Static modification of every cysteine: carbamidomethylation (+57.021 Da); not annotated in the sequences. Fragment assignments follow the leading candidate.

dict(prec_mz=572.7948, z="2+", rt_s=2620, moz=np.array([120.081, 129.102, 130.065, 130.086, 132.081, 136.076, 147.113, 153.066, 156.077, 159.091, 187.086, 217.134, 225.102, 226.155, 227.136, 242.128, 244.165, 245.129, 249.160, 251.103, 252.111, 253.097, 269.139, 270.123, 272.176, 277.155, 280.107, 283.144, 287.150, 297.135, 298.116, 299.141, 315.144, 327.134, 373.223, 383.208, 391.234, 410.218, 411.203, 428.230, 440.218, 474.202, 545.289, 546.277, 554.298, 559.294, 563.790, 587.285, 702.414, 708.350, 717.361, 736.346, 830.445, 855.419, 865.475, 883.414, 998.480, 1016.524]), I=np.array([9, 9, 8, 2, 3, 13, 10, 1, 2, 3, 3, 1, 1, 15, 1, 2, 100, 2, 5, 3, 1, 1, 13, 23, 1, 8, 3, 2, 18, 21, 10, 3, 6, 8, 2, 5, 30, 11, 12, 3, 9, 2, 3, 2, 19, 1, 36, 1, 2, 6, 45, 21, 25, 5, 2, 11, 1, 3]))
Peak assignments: 244.165 y2, 717.361 y5, 563.790 precursor-H2O++, 391.234 y3, 830.445 y6, 736.346 b5-H2O, 297.135 b2-H2O, 554.298 y4, 287.150 a2, 226.155 y2-H2O, 269.139 y4-NH3++, 136.076 Y immonium, 411.203 b3-NH3, 883.414 b6-H2O, 410.218 b3-H2O, 298.116 b2-NH3, 147.113 y1, 440.218 int IYY, 129.102 y1-H2O, 120.081 F immonium, 277.155 int IY, 327.134 int YY, 315.144 b2, 249.160 int IY-CO, 299.141 int YY-CO, 159.091 W immonium, 1016.524 y7, 428.230 b3, 245.129 int FP, 130.086 y1-NH3, 474.202 int YYF, 373.223 y3-H2O, 217.134 int FP-CO, 227.136 y2-NH3, 587.285 int IYYF, 998.480 b7
Peptide matches:
1. QWIYYFPK, 99%
Modifications: none
Formula: C60H77N11O12
Mass error: -0.2 ppm
Intensity explained: 86%
Bond coverage: 7 of 7
Measured neutral mass: 1143.575 Da
Order not shown by the fragments: none

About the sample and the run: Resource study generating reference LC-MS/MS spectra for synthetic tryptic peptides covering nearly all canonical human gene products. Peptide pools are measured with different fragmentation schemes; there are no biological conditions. The sample: run type: standard. MS/MS fragmentation: HCD. Material: synthetic peptides.